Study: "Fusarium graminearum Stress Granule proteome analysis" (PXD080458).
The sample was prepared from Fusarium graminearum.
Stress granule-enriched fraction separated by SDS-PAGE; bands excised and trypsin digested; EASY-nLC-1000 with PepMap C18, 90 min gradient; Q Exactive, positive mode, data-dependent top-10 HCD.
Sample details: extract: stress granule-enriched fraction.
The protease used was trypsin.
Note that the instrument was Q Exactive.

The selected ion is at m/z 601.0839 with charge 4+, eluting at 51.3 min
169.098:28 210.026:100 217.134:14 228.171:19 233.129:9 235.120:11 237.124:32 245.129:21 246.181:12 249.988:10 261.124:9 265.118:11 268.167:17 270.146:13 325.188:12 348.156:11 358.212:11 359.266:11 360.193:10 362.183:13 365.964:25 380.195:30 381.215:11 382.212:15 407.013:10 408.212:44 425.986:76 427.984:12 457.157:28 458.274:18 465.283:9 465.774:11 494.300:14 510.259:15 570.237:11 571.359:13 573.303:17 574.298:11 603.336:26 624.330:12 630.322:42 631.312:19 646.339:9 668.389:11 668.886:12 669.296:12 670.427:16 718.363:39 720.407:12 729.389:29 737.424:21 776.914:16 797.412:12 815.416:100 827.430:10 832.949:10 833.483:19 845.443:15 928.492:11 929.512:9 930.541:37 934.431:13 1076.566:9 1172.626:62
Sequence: VKPAVNQIEIHPFLPN(deam)EDLVK
ID confidence: 0.90
Molecular formula: C111H177N27O32
Error: +0.5 ppm
Explained intensity: 38%
Bond coverage: 9 of 20
Observed mass: 2400.306 Da
Stretches of unproven order: V1-K2, P3-Q7, I8-H11, P12-F13, E17-D18, V20-K21
Peak labels: b2 = 228.17; y2 = 246.18; int PAV = 268.17; int PFL = 358.21; y3 = 359.27; int EIH-H2O = 362.18; int EIH = 380.20; y7 2+ = 408.21; int PN(deam)ED = 457.16; y5 = 603.34; y11-H2O 2+ = 646.34; y6 = 718.36; b7-NH3 = 720.41; b7 = 737.42; y7-H2O = 797.41; y7 = 815.42; y14 2+ = 832.95; b8-NH3 = 833.48; y8 = 928.49; y10 = 1172.63